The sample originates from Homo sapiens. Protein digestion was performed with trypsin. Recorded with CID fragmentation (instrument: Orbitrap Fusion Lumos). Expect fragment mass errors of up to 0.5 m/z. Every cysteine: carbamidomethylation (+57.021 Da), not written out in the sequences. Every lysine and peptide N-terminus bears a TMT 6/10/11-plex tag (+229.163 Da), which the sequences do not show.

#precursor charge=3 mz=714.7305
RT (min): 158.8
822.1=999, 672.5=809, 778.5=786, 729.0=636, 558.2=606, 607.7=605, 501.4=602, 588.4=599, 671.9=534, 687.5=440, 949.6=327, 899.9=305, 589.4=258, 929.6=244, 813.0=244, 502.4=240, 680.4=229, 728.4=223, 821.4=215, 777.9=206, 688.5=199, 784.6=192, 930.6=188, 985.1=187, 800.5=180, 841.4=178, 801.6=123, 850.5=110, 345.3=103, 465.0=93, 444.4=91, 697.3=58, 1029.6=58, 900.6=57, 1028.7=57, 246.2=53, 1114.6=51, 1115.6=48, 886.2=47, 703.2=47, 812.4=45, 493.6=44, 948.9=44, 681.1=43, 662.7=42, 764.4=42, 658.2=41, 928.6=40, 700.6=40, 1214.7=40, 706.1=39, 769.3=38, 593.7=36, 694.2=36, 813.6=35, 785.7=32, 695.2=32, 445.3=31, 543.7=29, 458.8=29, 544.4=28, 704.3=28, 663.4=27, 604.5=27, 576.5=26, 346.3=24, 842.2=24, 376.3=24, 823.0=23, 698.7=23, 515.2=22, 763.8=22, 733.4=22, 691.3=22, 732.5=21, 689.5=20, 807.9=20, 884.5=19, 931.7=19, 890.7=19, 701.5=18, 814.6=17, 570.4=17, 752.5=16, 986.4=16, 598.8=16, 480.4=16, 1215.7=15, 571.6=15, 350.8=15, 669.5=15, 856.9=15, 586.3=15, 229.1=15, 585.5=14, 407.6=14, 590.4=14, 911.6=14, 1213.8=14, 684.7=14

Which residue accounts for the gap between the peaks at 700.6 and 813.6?
They sit 113.0 apart, and that matches leucine or isoleucine (L/I) (residue mass 113.1).

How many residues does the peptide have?
Length: 18 residues.

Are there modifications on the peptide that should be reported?
No, none to report.

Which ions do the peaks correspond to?
246.2 = y2+; 345.3 = y3+; 444.4 = y4+; 445.3 = y4+ iso1; 465.0 = b6++; 501.4 = y5+; 502.4 = y5+ iso1; 558.2 = b8++; 588.4 = y6+; 589.4 = y6+ iso1; 607.7 = b9++ or y12++; 671.9 = b10++; 687.5 = y7+; 688.5 = y7+ iso1; 700.6 = b4+; 701.5 = b4+ iso1; 728.4 = b11++; 777.9 = b12++; 800.5 = y8+; 813.6 = b5+; 814.6 = b5+ iso1; 821.4 = b13++; 899.9 = b15++; 900.6 = a6+; 928.6 = b6+; 929.6 = y9+; 1028.7 = y10+; 1114.6 = b8+; 1214.7 = y12+; 1215.7 = y12+ iso1

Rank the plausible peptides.
HLGYLDGEVELVSGVVAR
Match confidence: firm, 99%